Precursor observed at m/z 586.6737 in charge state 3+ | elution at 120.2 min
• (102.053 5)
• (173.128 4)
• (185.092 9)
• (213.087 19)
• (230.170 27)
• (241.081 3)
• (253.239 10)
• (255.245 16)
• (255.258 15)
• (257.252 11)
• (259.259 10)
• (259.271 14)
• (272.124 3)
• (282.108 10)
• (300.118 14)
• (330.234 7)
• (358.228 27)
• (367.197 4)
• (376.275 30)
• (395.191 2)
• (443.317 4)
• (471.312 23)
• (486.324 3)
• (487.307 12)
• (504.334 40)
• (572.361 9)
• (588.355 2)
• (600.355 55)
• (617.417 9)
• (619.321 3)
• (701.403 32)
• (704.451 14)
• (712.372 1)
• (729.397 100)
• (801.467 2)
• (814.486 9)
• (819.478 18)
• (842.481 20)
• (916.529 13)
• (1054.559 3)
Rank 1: (+229.16)-QLEEIPDSLQK(+229.16)
Confidence in the match: firm
Formula: C72[13C]8H134N16[15N]2O25 | Calculated monoisotopic mass: 1756.9977 Da | Precursor mass error: +0.9 ppm | Bonds covered: 10 of 10 | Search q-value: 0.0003 | Protein: Vitellogenin (MGAL_10B083961, A0A8B6F3S5) | Protein's organism: Mytilus galloprovincialis | Precursor neutral mass: 1756.999 Da | Residues whose order the peaks leave open: none
Fragment ions: 376.275: y1+, 504.334: y2+, 617.417: y3+, 704.451: y4+, 819.478: y5+, 916.529: y6+, 358.228: b1+, 471.312: b2+, 600.355: b3+, 729.397: b4+, 842.481: b5+, 1054.559: b7+, 486.324: y2-H2O+, 487.307: y2-NH3+, 801.467: y5-H2O+, 712.372: b4-NH3+, 330.234: a1+, 443.317: a2+, 572.361: a3+, 701.403: a4+, 814.486: a5+, 185.092: internal PD-CO, 213.087: internal PD, 282.108: internal PDS-H2O, 300.118: internal PDS, 230.170: intact tag

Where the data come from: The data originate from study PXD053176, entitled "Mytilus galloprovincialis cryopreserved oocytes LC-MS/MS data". The biological material was derived from Mytilus galloprovincialis. Sample details: material: oocytes; multiplexed conditions: seawater control, DMSO 1.5 M, ethylene glycol 1.5 M, each cryoprotectant with flash freezing or monitored slow freezing; fraction: 4. The enzyme used for digestion was trypsin. Tandem mass spectra were obtained on LTQ Orbitrap Elite.